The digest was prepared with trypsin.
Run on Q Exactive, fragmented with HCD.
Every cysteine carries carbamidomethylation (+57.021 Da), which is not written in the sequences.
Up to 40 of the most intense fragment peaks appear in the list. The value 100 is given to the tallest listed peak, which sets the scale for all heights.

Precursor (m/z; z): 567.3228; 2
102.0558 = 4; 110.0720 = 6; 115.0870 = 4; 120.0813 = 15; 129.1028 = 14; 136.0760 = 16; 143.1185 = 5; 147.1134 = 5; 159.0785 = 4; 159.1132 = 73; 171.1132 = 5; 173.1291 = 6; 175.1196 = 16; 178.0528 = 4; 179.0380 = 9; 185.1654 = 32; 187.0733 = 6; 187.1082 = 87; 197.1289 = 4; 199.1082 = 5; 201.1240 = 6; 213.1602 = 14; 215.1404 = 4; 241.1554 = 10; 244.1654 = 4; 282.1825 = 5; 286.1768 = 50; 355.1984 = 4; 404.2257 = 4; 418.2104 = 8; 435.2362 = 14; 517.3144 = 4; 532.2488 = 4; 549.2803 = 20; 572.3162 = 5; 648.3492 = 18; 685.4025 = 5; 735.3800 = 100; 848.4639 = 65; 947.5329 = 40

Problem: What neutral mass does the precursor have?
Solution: It comes to 1132.631 Da, via (m/z − 1.00728) × 2.

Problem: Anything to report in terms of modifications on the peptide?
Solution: The answer is no.

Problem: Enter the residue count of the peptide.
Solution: A total of 10 residues.

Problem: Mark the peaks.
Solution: 175.12 y(1)+ +R, 435.24 y(3)+ +PY, 549.28 y(4)+ +N, 648.35 y(5)+ +V, 735.38 y(6)+ +S, 848.46 y(7)+ +I, 947.53 y(8)+ +V, 187.11 b(2)+ +SV, 286.18 b(3)+ +V, 418.21 y(3)-NH3+, 532.25 y(4)-NH3+, 159.11 a(2)+, 173.13 internal IS-CO, 185.17 internal VI-CO, 201.12 internal IS, 213.16 internal VI, 136.08 imm. Y

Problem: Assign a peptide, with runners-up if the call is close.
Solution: SVVISVNPYR, secure

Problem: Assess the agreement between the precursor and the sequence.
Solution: The calculated m/z is 567.3193, so the error is +6.2 ppm.

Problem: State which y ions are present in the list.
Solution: y1, y3, y4, y5, y6, y7 and y8.

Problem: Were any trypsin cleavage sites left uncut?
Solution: None present.